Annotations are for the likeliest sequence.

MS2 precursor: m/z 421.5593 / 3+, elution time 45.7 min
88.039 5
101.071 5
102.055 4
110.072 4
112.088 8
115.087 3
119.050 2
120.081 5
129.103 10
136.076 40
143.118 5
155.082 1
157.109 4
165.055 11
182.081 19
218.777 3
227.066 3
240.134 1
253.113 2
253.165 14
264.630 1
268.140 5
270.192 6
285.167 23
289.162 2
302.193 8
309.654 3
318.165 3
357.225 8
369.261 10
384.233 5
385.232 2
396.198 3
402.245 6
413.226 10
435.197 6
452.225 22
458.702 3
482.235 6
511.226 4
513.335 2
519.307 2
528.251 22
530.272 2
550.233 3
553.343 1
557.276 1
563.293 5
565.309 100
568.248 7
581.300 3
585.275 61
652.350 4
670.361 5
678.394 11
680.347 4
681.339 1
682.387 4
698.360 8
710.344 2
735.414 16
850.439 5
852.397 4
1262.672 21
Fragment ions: 182.081 [y1 +Y] | 452.225 [y4 +RGG] | 565.309 [y5 +L] | 678.394 [y6 +L] | 735.414 [y7 +G] | 850.439 [y8 +D] | 285.167 [b2 +RQ] | 413.226 [b3 +Q] | 528.251 [b4 +D] | 264.630 [b4++] | 585.275 [b5 +G] | 698.360 [b6 +L] | 435.197 [y4-NH3] | 268.140 [b2-NH3] | 396.198 [b3-NH3] | 511.226 [b4-NH3] | 568.248 [b5-NH3] | 680.347 [b6-H2O] | 385.232 [a3] | 557.276 [a5] | 670.361 [a6] | 270.192 [internal LR] | 384.233 [internal LRGG] | 88.039 [imm(D)] | 101.071 [imm(Q)] | 112.088 [imm(R-NH3)] | 136.076 [imm(Y)]
ID: RQQDGLLRGGY (0.99)
Modifications: none
Bond coverage: 7 of 10
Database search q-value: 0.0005
Protein: Leucine zipper putative tumor suppressor 2 (LZTS2, Q9BRK4)
Residues: 57-67
Protein's organism: Homo sapiens

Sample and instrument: Source organism: Homo sapiens. Sample details: extract: MHC class I immunoprecipitated peptides. The analysis was done without digesting the sample with a protease. Source instrument: orbitrap.